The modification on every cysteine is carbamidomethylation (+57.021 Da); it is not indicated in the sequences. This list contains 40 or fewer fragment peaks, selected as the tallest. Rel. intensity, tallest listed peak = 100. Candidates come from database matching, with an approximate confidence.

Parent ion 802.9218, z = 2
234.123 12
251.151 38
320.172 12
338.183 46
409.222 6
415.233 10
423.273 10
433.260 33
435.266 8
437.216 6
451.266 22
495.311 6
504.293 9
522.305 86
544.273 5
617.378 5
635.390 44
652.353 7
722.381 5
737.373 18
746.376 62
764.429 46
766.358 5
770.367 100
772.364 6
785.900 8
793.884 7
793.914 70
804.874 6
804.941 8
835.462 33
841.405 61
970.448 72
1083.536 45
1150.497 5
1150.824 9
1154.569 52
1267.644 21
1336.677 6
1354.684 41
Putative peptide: IHSIAIEAPEENGPK
Confidence: confident, 99%
Competing matches: none found
Molecular formula: C70H113N19O24
Calculated mass: 1603.8206 Da
Error: +5.3 ppm
Matched intensity: 91%
Cleavages seen: 10 of 14
Measured neutral mass: 1603.829 Da
Identified fragments: {"415.233": "y4", "544.273": "y5", "770.367": "y7", "841.405": "y8", "970.448": "y9", "1083.536": "y10", "1154.569": "y11", "1267.644": "y12", "1354.684": "y13", "746.376": "y14 2+", "251.151": "b2", "338.183": "b3", "451.266": "b4", "522.305": "b5", "635.390": "b6", "764.429": "b7", "835.462": "b8", "1336.677": "y13-H2O", "737.373": "y14-H2O 2+", "320.172": "b3-H2O", "433.260": "b4-H2O", "504.293": "b5-H2O", "617.378": "b6-H2O", "423.273": "a4", "793.914": "precursor-H2O 2+", "409.222": "int(HSIA)"}

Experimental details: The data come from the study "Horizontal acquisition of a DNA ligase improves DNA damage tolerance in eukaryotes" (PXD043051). The sample was sourced from Adineta vaga. Digest: trypsin. Instrument = timsTOF Pro.